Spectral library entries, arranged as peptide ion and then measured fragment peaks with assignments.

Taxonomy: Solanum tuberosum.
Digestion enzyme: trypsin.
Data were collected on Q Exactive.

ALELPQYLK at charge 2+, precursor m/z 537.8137
101.077 ... 4.6
102.056 ... 9.7 = E immonium
104.054 ... 5.0
110.073 ... 11.9
115.083 ... 6.6
120.082 ... 16.2
129.100 ... 23.1
130.080 ... 11.2
136.077 ... 8.2 = Y immonium
147.112 ... 16.6 = y1
157.133 ... 100.0 = a2
159.091 ... 7.3
167.057 ... 15.8
169.117 ... 7.0
173.124 ... 4.5
175.098 ... 7.1
183.133 ... 4.3
185.129 ... 53.0 = b2
197.128 ... 5.7
201.121 ... 7.7
215.139 ... 12.1 = int. LE-CO
225.093 ... 4.7
226.119 ... 29.0 = int. PQ
243.133 ... 8.6 = int. LE
260.197 ... 4.4 = y2
299.062 ... 39.5
301.058 ... 7.7
314.172 ... 14.6 = b3
344.977 ... 5.5
361.131 ... 4.5
389.182 ... 23.1 = int. PQY
415.037 ... 5.1
416.037 ... 7.6
423.261 ... 14.4 = y3
474.273 ... 5.2
502.266 ... 12.3 = int. LPQY
648.371 ... 49.1 = y5
761.456 ... 11.8 = y6
872.487 ... 4.9 = y7-H2O
890.500 ... 14.4 = y7
Estimated confidence: almost certain, 99%

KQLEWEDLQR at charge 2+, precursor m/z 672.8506
101.086 ... 22.8
120.082 ... 8.6
129.101 ... 100.0
130.074 ... 9.3
136.077 ... 8.5
145.096 ... 10.6
147.110 ... 13.3
159.092 ... 10.2 = W immonium
173.104 ... 19.6
175.119 ... 24.3 = y1
183.126 ... 9.5
185.154 ... 16.9
186.116 ... 11.6
197.146 ... 11.4
201.107 ... 11.4
213.138 ... 15.2
214.136 ... 9.5
222.124 ... 11.3
227.111 ... 8.7
239.147 ... 21.8 = b2-H2O
240.132 ... 18.7 = b2-NH3
242.151 ... 8.8 = int. QL
245.106 ... 11.1
257.163 ... 12.4 = b2
275.204 ... 9.0
287.135 ... 15.2
355.198 ... 9.8
370.226 ... 9.4
416.262 ... 32.0 = y3
501.304 ... 30.6
531.289 ... 13.4 = y4
660.330 ... 15.1 = y5
686.372 ... 10.5
828.516 ... 10.1
846.410 ... 38.1 = y6
959.563 ... 14.6
975.454 ... 33.0 = y7
1088.538 ... 63.8 = y8
1199.576 ... 13.2 = y9-NH3
1216.597 ... 20.6 = y9
Estimated confidence: almost certain, 99%

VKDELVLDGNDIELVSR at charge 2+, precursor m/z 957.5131
110.072 ... 9.5
120.082 ... 9.1
129.102 ... 100.0
130.067 ... 12.0
136.077 ... 13.5
147.111 ... 10.8
157.099 ... 9.3
159.093 ... 21.1
175.118 ... 23.7 = y1
183.139 ... 10.3
185.122 ... 9.0
200.139 ... 9.1
226.120 ... 11.4
228.167 ... 19.1
243.127 ... 9.9
244.131 ... 15.3 = int. KD
245.084 ... 26.3
255.148 ... 16.8
262.152 ... 17.2 = y2
272.162 ... 38.7
343.197 ... 21.0 = b3
358.161 ... 32.7 = int. DEL
361.220 ... 9.0 = y3
373.172 ... 9.3 = int. KDE
401.166 ... 19.0
413.097 ... 12.3
457.230 ... 16.2 = int. DELV
472.241 ... 11.1 = b4
474.304 ... 16.3 = y4
486.258 ... 10.4 = int. KDEL
514.252 ... 12.9
557.327 ... 14.0 = a5
585.324 ... 26.1 = b5
684.393 ... 18.2 = b6
716.430 ... 20.4 = y6
915.523 ... 9.6
1002.521 ... 44.2 = y9
1117.549 ... 39.6 = y10
1230.632 ... 53.6 = y11
1329.704 ... 26.7 = y12
Estimated confidence: almost certain, 98%